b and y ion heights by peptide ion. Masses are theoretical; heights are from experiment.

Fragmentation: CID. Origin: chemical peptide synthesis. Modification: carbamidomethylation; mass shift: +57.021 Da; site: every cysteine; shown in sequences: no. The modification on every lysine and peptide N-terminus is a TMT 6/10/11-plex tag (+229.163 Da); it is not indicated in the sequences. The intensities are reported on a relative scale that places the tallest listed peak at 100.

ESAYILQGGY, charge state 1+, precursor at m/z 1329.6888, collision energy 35
446.245 9 b2
517.282 23 b3
680.345 78 b4
793.429 100 b5
906.513 83 b6
1034.572 97 b7
1091.593 33 b8
1148.615 35 b9

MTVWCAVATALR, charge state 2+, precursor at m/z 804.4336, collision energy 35
288.203 2 y2
359.240 4 y3
361.211 34 b1
460.288 7 y4
462.258 43 b2
524.274 1 y9(2+)
531.325 16 y5
561.327 49 b3
624.332 2 y11(2+)
630.393 10 y6
701.430 24 y7
747.406 27 b4
861.461 43 y8
907.437 21 b5
978.474 38 b6
1047.540 100 y9
1077.542 33 b7
1146.609 37 y10
1148.579 24 b8
1247.656 69 y11
1249.627 13 b9
1320.664 5 b10
1433.748 15 b11

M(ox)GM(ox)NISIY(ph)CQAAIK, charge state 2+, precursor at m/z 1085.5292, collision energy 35
376.276 100 y1
377.206 22 b1
434.227 2 b2
489.360 24 y2
560.397 28 y3
581.262 6 b3
581.780 2 y7(2+)
631.434 28 y4
638.322 2 y8(2+)
681.838 6 y9(2+)
695.305 19 b4
738.380 7 y10(2+)
759.493 12 y5
808.389 37 b5
868.919 16 y12(2+)
895.422 30 b6
897.430 15 y13(2+)
919.523 29 y6
1008.506 52 b7
1162.553 53 y7
1251.535 17 b8
1275.637 22 y8
1362.669 73 y9
1411.566 8 b9
1475.753 28 y10
1539.624 9 b10
1589.796 9 y11
1610.661 16 b11
1681.699 13 b12
1736.831 3 y12
1793.853 17 y13
1794.783 50 b13

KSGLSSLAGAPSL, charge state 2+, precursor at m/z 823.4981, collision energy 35
316.187 9 y3
509.818 6 b6(2+)
566.361 9 b7(2+)
587.428 2 b1
601.879 15 b8(2+)
630.390 39 b9(2+)
665.908 100 b10(2+)
714.435 3 b11(2+)
757.951 7 b12(2+)
844.566 1 b4
931.598 1 b5
1018.630 2 b6
1131.714 5 b7
1202.751 5 b8
1259.772 4 b9
1330.809 26 b10

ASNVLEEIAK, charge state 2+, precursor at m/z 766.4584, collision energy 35
301.207 26 b1
376.276 75 y1
388.239 19 b2
447.313 80 y2
502.282 78 b3
515.821 3 y7(2+)
560.397 76 y3
572.842 2 y8(2+)
601.351 94 b4
689.440 85 y4
714.435 67 b5
818.482 73 y5
843.477 78 b6
931.566 100 y6
972.520 99 b7
1030.635 26 y7
1085.604 53 b8
1144.677 18 y8
1156.641 42 b9
1231.710 35 y9

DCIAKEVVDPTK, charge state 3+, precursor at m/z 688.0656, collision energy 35
345.197 2 b1
376.276 5 y1
477.323 2 y2
505.228 1 b2
523.807 3 b5(2+)
574.376 53 y3
588.328 18 b6(2+)
618.312 1 b3
637.863 20 b7(2+)
722.942 2 y9(2+)
744.910 100 b9(2+)
788.472 3 y5
859.500 3 y11(2+)
887.540 2 y6

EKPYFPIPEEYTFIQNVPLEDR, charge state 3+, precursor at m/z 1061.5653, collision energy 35
358.739 3 b2(2+)
359.213 3 b1
419.188 2 y3
488.797 15 b4(2+)
532.273 2 y4
542.293 1 y9(2+)
562.331 64 b5(2+)
610.858 30 b6(2+)
629.325 100 y5
666.351 1 y11(2+)
667.400 82 b7(2+)
715.926 3 b8(2+)
716.471 15 b2
728.394 21 y6
747.883 2 y12(2+)
780.447 17 b9(2+)
812.404 4 y13(2+)
813.523 2 b3
842.437 32 y7
844.969 26 b10(2+)
876.926 2 y14(2+)
925.452 35 y15(2+)
926.500 37 b11(2+)
970.495 46 y8
976.587 31 b4
977.024 33 b12(2+)
1030.520 12 y17(2+)
1050.558 3 b13(2+)
1083.579 34 y9
1104.055 4 y18(2+)
1107.100 26 b14(2+)
1123.655 34 b5
1171.130 19 b15(2+)
1220.708 2 b6
1228.151 44 b16(2+)
1230.648 31 y10
1234.113 3 y20(2+)
1277.685 60 b17(2+)
1326.212 2 b18(2+)
1331.695 24 y11
1333.792 96 b7
1382.754 3 b19(2+)
1412.742 4 y21(2+)
1430.845 2 b8
1447.275 11 b20(2+)
1494.759 16 y12
1504.788 12 b21(2+)
1559.887 4 b9
1623.801 6 y13
1688.930 4 b10
1752.844 2 y14
1849.897 40 y15
1851.993 8 b11
1962.981 3 y16

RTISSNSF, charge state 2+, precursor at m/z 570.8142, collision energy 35
166.086 6 y1
253.118 23 y2
344.221 27 b4(2+)
367.161 4 y3
386.271 10 b1
387.737 13 b5(2+)
444.759 60 b6(2+)
454.193 22 y4
487.319 11 b2
488.275 100 b7(2+)
541.225 18 y5
600.403 10 b3
654.309 4 y6
687.435 6 b4
755.357 1 y7
774.467 9 b5
888.510 24 b6
975.542 7 b7

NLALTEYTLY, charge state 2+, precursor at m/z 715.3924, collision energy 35
295.165 6 y2
559.276 100 y4
641.418 11 b4
742.466 6 b5
789.367 6 y6
871.509 17 b6
1034.572 11 b7
1135.620 17 b8

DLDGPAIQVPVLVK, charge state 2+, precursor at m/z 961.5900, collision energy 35
345.197 11 b1
376.276 19 y1
458.281 8 b2
475.344 15 y2
573.308 100 b3
588.428 16 y3
630.330 13 b4
687.497 2 y4
727.382 2 b5
784.549 88 y5
798.419 23 b6
883.618 28 y6
911.504 32 b7
1011.676 21 y7
1039.562 33 b8
1124.760 10 y8
1138.631 49 b9
1195.798 2 y9
1235.683 1 b10
1292.850 9 y10
1334.752 6 b11
1349.872 64 y11
1447.836 6 b12
1464.899 5 y12
1546.904 8 b13
1577.983 3 y13